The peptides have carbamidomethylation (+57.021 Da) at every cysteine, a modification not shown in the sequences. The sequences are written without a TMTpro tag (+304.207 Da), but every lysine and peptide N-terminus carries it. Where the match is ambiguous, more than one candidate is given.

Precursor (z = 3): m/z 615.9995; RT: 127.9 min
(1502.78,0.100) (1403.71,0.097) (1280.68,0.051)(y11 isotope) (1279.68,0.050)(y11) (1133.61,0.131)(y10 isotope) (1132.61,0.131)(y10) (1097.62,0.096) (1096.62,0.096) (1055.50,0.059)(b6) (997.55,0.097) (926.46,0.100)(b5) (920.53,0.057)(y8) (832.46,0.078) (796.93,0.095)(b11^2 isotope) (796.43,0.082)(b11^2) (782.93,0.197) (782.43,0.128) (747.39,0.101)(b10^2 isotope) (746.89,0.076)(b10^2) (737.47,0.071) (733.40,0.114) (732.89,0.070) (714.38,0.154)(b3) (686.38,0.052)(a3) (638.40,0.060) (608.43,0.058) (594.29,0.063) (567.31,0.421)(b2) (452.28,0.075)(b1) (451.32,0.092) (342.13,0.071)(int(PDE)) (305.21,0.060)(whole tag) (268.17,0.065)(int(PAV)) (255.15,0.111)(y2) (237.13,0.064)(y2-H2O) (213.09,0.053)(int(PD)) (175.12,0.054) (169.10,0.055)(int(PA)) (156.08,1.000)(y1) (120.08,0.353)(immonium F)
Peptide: FDFPDELRPAVVH
Reliability: almost certain
Lower-ranked matches: nothing close
Mass error: +1.1 ppm; Explained intensity: 70%; Measured neutral mass: 1844.977 Da; Cleavage: one end was not made by the enzyme

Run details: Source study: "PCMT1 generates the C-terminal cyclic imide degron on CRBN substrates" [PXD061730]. The study covers Homo sapiens and Mus musculus. Experimental condition: run type: fraction series; material: hippocampus; tmt channels: wild type and Crbn knockout mice (4 each); fraction: 10. Proteins were digested with trypsin. Tandem mass spectra were obtained on Orbitrap Eclipse by means of HCD fragmentation.